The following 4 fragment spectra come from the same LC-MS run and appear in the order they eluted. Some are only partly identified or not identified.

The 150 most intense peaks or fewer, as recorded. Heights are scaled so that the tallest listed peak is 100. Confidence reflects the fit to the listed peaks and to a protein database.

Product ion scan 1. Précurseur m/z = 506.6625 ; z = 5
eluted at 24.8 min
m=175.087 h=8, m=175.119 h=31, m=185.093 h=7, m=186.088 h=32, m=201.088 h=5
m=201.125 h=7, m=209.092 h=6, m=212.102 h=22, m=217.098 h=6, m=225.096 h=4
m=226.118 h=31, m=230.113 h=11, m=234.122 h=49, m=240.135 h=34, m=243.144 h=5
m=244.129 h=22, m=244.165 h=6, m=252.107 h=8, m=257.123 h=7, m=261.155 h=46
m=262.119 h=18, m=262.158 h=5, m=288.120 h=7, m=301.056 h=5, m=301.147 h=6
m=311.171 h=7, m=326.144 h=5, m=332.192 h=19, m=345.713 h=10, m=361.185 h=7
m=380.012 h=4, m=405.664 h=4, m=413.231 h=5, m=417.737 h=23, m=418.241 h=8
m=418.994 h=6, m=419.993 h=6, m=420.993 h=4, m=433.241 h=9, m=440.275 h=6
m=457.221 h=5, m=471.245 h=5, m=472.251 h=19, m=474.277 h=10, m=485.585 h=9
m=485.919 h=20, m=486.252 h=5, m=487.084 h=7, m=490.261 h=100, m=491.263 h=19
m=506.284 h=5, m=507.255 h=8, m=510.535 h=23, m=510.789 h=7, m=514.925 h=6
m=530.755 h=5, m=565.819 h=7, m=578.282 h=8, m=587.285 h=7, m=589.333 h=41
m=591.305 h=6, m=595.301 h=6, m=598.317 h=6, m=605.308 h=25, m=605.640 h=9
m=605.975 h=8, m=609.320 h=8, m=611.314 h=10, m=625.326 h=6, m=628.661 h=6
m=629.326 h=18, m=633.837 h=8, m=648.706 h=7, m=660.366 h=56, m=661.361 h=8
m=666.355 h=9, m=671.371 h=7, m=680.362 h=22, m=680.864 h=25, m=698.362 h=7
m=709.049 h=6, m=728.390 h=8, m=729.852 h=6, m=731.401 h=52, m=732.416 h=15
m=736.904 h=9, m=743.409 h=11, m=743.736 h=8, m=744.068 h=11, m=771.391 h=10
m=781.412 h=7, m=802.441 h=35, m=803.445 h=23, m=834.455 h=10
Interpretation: AANFENHSGKLGATAEKAAAVGTANK at M+1 (probable)
Fragment ions: 212.102 is int GAT-H2O | 230.113 is int GAT | 243.144 is y2-H2O+ | 244.129 is y2-NH3+ | 257.123 is b3+ | 261.155 is y2+ | 262.158 is y2+ isotope | 301.147 is int GATA | 332.192 is y3+ | 433.241 is y4+ | 472.251 is y5-H2O+ | 490.261 is y5+ | 491.263 is y5+ isotope | 565.819 is y12++ | 589.333 is y6+ | 660.366 is y7+ | 680.362 is y15++ | 680.864 is y15++ isotope | 728.390 is y16-NH3++ | 731.401 is y8+ | 736.904 is y16++ | 802.441 is y9+ | 803.445 is y9+ isotope

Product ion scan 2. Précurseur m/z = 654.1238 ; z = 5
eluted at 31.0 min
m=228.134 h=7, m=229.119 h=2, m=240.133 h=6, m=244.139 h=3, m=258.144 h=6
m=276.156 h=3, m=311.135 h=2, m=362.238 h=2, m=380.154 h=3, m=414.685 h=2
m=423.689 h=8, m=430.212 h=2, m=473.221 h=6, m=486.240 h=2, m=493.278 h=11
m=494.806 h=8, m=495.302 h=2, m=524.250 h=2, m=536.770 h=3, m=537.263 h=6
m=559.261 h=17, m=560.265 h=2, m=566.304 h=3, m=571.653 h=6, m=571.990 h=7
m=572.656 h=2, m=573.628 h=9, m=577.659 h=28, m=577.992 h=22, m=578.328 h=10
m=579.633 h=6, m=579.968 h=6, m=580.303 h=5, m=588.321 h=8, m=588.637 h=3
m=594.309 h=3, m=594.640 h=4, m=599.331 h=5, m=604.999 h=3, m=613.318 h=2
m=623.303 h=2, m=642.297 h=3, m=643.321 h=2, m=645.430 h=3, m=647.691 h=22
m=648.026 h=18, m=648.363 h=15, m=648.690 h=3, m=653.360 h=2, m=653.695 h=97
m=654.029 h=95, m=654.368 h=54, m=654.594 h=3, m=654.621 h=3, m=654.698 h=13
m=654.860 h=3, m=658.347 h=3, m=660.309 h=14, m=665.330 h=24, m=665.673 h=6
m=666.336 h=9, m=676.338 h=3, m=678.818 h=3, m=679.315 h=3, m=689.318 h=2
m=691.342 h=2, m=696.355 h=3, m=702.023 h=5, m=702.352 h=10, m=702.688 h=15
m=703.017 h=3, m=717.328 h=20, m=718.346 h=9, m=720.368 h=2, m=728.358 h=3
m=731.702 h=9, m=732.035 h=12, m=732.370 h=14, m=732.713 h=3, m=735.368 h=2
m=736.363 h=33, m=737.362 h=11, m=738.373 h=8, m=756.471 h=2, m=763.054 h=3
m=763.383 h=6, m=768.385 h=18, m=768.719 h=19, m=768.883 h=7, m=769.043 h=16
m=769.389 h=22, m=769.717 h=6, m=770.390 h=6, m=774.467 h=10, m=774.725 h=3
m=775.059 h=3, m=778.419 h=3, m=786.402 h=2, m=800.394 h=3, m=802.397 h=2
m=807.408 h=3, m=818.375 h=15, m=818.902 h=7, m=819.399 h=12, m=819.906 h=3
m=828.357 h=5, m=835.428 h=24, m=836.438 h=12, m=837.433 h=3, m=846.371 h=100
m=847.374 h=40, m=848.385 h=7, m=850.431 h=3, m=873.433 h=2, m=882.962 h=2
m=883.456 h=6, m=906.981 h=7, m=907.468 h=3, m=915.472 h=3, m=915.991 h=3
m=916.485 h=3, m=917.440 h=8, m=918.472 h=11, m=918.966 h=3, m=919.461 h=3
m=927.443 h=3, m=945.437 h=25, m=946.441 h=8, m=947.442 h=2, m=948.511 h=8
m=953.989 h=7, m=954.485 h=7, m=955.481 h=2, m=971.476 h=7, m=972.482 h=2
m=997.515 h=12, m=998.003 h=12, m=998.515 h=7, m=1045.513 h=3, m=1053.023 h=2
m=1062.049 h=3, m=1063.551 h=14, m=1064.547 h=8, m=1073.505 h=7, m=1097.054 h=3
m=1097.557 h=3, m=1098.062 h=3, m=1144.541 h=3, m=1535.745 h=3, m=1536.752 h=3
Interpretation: SRWETGEVQAQSAAKTPSC(cam)KDIVAGDMSKK at M+1 (probable)
Fragment ions: 228.134 is int VQ | 229.119 is int EV | 244.139 is b2+ | 362.238 is y3+ | 414.685 is b7-H2O++ | 423.689 is b7++ | 430.212 is b3+ | 473.221 is b8++ | 493.278 is y4+ | 537.263 is b9++ | 559.261 is b4+ | 560.265 is b4+ isotope | 642.297 is b5-H2O+ | 660.309 is b5+ | 665.330 is y6+ | 666.336 is y6+ isotope | 676.338 is y12++ | 717.328 is b6+ | 718.346 is y7-H2O+ | 731.702 is y21+++ | 732.035 is y21+++ isotope | 732.370 is y21+++ 2nd isotope | 736.363 is y7+ | 737.362 is y7+ isotope | 768.385 is y14++ | 768.883 is y14++ isotope | 807.408 is y23+++ | 818.375 is a7+ | 818.902 is y15++ | 819.399 is y15++ isotope | 819.906 is y15++ 2nd isotope | 828.357 is b7-H2O+ | 835.428 is y8+ | 836.438 is y8+ isotope | 846.371 is b7+ | 847.374 is b7+ isotope | 848.385 is b7+ 2nd isotope | 850.431 is y24+++ | 882.962 is y16++ | 883.456 is y16++ isotope | 917.440 is a8+ | 918.472 is y17++ | 918.966 is y17++ isotope | 919.461 is y17++ 2nd isotope | 927.443 is b8-H2O+ | 945.437 is b8+ | 946.441 is b8+ isotope | 947.442 is b8+ 2nd isotope | 948.511 is y9+ | 953.989 is y18++ | 954.485 is y18++ isotope | 997.515 is y19++ | 1045.513 is y10-H2O+ | 1053.023 is y20-NH3++ | 1063.551 is y10+ | 1064.547 is y10+ isotope | 1073.505 is b9+ | 1097.054 is y21++ | 1097.557 is y21++ isotope | 1098.062 is y21++ 2nd isotope | 1144.541 is b10+ | 1535.745 is y14+ | 1536.752 is y14+ isotope

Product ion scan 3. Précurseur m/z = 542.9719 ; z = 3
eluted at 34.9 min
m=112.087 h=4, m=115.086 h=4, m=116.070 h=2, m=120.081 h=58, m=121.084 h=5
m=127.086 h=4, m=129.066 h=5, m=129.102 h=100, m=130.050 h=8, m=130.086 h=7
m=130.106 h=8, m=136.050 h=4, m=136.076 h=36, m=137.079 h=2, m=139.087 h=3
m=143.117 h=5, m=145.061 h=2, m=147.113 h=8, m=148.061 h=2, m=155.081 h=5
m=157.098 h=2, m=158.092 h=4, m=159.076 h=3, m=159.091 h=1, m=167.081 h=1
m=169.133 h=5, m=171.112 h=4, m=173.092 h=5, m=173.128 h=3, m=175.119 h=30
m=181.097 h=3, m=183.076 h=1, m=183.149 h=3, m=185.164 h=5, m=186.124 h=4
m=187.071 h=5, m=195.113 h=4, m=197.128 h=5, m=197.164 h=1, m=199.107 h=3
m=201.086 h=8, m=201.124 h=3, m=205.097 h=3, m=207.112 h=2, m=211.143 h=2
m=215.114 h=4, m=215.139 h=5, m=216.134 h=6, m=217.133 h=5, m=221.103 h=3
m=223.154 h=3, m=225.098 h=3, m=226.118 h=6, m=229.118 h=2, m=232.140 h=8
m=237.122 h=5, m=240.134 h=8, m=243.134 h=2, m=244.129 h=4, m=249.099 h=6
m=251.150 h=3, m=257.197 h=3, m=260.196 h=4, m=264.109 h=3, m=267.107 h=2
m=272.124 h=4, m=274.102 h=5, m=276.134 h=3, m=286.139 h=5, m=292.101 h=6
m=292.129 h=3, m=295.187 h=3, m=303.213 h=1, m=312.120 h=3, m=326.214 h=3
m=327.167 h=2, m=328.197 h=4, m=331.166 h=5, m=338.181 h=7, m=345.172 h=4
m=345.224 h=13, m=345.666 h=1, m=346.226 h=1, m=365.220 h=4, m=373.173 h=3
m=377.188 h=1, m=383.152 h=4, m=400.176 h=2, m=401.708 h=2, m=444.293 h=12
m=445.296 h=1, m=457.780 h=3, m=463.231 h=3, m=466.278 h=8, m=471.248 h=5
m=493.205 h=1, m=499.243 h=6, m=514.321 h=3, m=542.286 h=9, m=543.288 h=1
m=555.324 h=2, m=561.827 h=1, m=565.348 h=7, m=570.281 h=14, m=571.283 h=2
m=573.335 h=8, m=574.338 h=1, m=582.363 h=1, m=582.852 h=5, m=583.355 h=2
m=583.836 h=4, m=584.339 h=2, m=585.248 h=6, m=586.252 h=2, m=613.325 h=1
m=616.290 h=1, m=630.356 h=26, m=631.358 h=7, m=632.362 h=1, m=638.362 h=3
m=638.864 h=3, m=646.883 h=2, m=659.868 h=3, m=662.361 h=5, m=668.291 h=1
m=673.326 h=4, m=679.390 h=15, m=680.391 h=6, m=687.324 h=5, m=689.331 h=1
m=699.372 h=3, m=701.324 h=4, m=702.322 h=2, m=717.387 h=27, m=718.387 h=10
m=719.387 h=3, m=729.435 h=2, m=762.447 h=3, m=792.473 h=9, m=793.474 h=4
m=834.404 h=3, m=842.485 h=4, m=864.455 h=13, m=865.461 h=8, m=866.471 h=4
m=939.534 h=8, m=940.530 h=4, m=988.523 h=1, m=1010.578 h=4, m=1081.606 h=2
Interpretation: KKLTYQFSGEVLGR at M+1 (probable)
Fragment ions: 112.087 is imm R-NH3 | 120.081 is imm F | 121.084 is imm F isotope | 129.102 is b2++ | 136.076 is imm Y | 137.079 is imm Y isotope | 143.117 is int LG-CO | 145.061 is int SG | 158.092 is y1-NH3+ | 159.076 is int GE-CO | 171.112 is int LG | 175.119 is y1+ | 187.071 is int GE | 197.128 is int LT-H2O | 201.124 is int EV-CO | 215.114 is y2-NH3+ | 215.139 is int LT | 229.118 is int EV | 232.140 is y2+ | 257.197 is b2+ | 274.102 is int SGE | 276.134 is int QF | 286.139 is int GEV | 292.129 is int YQ | 328.197 is y3-NH3+ | 345.224 is y3+ | 346.226 is y3+ isotope | 373.173 is int SGEV | 444.293 is y4+ | 445.296 is y4+ isotope | 555.324 is y5-H2O+ | 573.335 is y5+ | 574.338 is y5+ isotope | 613.325 is y6-NH3+ | 630.356 is y6+ | 631.358 is y6+ isotope | 632.362 is y6+ 2nd isotope | 699.372 is y7-H2O+ | 717.387 is y7+ | 718.387 is y7+ isotope | 719.387 is y7+ 2nd isotope | 762.447 is b6+ | 864.455 is y8+ | 865.461 is y8+ isotope | 866.471 is y8+ 2nd isotope

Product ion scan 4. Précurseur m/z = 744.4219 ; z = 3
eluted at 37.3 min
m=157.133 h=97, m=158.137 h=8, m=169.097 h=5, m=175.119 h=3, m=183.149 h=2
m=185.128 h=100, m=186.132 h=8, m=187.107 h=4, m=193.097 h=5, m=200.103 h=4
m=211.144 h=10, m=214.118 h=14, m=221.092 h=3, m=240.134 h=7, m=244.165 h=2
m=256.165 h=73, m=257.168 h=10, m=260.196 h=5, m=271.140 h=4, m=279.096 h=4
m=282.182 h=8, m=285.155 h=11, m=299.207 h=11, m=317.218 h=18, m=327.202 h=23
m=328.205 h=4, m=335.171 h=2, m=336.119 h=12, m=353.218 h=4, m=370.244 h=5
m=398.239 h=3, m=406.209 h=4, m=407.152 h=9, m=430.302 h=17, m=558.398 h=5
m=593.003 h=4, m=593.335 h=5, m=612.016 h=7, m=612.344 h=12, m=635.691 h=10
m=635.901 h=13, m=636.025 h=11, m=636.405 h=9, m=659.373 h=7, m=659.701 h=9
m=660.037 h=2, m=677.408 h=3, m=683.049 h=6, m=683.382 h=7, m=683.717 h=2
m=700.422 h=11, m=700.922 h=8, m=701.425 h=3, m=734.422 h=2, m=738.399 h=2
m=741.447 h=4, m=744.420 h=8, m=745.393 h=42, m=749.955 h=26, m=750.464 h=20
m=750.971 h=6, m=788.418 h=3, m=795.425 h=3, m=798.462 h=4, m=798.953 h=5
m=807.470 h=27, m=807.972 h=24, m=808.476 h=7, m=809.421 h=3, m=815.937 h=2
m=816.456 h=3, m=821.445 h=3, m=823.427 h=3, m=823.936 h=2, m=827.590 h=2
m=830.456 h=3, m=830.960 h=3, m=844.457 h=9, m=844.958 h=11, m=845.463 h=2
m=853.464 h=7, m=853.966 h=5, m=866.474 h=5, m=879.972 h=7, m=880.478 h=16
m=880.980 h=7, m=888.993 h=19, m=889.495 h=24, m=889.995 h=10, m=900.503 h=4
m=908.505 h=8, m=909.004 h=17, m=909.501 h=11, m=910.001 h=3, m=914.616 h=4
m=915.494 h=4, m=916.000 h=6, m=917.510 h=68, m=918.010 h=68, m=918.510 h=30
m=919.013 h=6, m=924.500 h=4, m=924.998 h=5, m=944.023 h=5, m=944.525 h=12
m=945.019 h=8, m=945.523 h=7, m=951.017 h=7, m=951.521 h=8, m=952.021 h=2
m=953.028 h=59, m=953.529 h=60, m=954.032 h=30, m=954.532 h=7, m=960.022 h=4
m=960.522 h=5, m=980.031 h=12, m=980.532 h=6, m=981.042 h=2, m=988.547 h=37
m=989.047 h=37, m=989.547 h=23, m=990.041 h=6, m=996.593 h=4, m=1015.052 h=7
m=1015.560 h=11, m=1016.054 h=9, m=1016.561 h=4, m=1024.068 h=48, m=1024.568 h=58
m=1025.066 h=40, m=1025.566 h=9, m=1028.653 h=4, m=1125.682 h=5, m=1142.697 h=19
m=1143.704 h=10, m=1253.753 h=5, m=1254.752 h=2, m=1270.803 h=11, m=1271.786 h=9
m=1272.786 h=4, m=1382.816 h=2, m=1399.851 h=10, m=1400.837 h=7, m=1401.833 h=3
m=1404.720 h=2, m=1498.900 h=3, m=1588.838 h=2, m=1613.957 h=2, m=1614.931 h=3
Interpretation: ALAAAGYDVEKNNSRIKLGIK (possible); else ALAAAGYDVEKNNSRIKLGLK (possible)
These differ only by I and L, which have the same mass.
Fragment ions, assuming the first: 157.133 is a2+ | 158.137 is a2+ isotope | 185.128 is b2+ | 186.132 is b2+ isotope | 193.097 is int GY-CO | 200.103 is int AAG | 214.118 is int AAA | 221.092 is int GY | 256.165 is b3+ | 257.168 is b3+ isotope | 260.196 is y2+ | 271.140 is int AAAG | 279.096 is int YD | 299.207 is y3-H2O+ | 317.218 is y3+ | 327.202 is b4+ | 328.205 is b4+ isotope | 336.119 is int GYD | 370.244 is a5+ | 398.239 is b5+ | 407.152 is int AGYD | 430.302 is y4+ | 558.398 is y5+ | 635.901 is y11++ | 636.405 is y11++ isotope | 683.049 is y19+++ | 683.382 is y19+++ isotope | 683.717 is y19+++ 2nd isotope | 700.422 is y12++ | 700.922 is y12++ isotope | 701.425 is y12++ 2nd isotope | 741.447 is y13-NH3++ | 744.420 is prec+++ | 749.955 is y13++ | 750.464 is y13++ isotope | 750.971 is y13++ 2nd isotope | 798.462 is y14-H2O++ | 798.953 is y14-NH3++ | 807.470 is y14++ | 807.972 is y14++ isotope | 808.476 is y14++ 2nd isotope | 880.478 is y15-NH3++ | 880.980 is y15-NH3++ isotope | 888.993 is y15++ | 889.495 is y15++ isotope | 889.995 is y15++ 2nd isotope | 908.505 is y16-H2O++ | 909.004 is y16-NH3++ | 909.501 is y16-NH3++ isotope | 910.001 is y16-NH3++ 2nd isotope | 914.616 is y8+ | 917.510 is y16++ | 918.010 is y16++ isotope | 918.510 is y16++ 2nd isotope | 919.013 is y16++ 3rd isotope | 944.023 is y17-H2O++ | 944.525 is y17-NH3++ | 945.019 is y17-NH3++ isotope | 945.523 is y17-NH3++ 2nd isotope | 953.028 is y17++ | 953.529 is y17++ isotope | 954.032 is y17++ 2nd isotope | 954.532 is y17++ 3rd isotope | 980.031 is y18-NH3++ | 980.532 is y18-NH3++ isotope | 981.042 is y18-NH3++ 2nd isotope | 988.547 is y18++ | 989.047 is y18++ isotope | 989.547 is y18++ 2nd isotope | 990.041 is y18++ 3rd isotope | 1015.052 is y19-H2O++ | 1015.560 is y19-NH3++ | 1016.054 is y19-NH3++ isotope | 1016.561 is y19-NH3++ 2nd isotope | 1024.068 is y19++ | 1024.568 is y19++ isotope | 1025.066 is y19++ 2nd isotope | 1025.566 is y19++ 3rd isotope | 1028.653 is y9+ | 1125.682 is y10-NH3+ | 1142.697 is y10+ | 1143.704 is y10+ isotope | 1270.803 is y11+ | 1382.816 is y12-NH3+ | 1498.900 is y13+

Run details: The sample was obtained from Homo sapiens. Recorded for this sample: clinical group: rheumatoid arthritis; material: CD14+ monocytes; method: LC-MS/MS Q Exactive. Proteins were cut into peptides with trypsin. Fragmentation used: HCD.